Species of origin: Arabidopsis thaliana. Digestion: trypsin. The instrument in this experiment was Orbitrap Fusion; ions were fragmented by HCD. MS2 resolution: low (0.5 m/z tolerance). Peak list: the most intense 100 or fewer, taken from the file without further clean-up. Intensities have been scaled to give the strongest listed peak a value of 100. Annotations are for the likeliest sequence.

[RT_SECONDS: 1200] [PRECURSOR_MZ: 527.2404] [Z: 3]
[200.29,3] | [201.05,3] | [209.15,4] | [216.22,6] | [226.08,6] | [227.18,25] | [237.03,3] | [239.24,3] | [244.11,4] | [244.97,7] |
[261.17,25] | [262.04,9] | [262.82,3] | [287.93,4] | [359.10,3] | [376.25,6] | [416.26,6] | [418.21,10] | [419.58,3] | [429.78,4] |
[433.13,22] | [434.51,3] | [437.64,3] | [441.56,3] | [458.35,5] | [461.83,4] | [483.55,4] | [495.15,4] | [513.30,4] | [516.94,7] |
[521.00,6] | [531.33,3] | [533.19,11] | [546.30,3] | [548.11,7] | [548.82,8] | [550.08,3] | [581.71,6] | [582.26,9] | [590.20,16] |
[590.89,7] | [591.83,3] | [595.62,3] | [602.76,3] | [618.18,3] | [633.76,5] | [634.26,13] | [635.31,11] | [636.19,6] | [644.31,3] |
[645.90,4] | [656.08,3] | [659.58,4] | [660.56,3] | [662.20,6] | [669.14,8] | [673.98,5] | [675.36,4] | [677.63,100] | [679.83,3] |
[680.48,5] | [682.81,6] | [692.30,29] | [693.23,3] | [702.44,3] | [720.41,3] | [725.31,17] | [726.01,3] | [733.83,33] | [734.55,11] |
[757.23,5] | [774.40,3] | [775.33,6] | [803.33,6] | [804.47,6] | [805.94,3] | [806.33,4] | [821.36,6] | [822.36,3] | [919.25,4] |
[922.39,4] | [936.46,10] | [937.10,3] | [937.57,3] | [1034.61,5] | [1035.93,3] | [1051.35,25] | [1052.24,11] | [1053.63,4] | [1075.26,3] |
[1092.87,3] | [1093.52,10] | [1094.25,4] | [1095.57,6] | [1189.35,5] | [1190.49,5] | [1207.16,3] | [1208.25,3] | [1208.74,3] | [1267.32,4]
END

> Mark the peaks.
y2+ (261.17), y3+ (376.25), y4+ (433.13), y6+ (635.31), y7+ (692.30), y8+ (821.36), y9+ (936.46), y10+ (1051.35), y11++ (590.20), y12++ (633.76), y13++ (677.63), y14++ (733.83), b2+ (227.18), b6+ (644.31), b12++ (602.76), y2-NH3+ (244.11), b2-H2O+ (209.15), y7+ iso1 (693.23), y8+ iso1 (822.36), y10+ iso1 (1052.24)

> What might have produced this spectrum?
ILSSKDDEGSDGDNK
Probability correct: 0.99

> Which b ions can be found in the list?
b2, b6 and b12.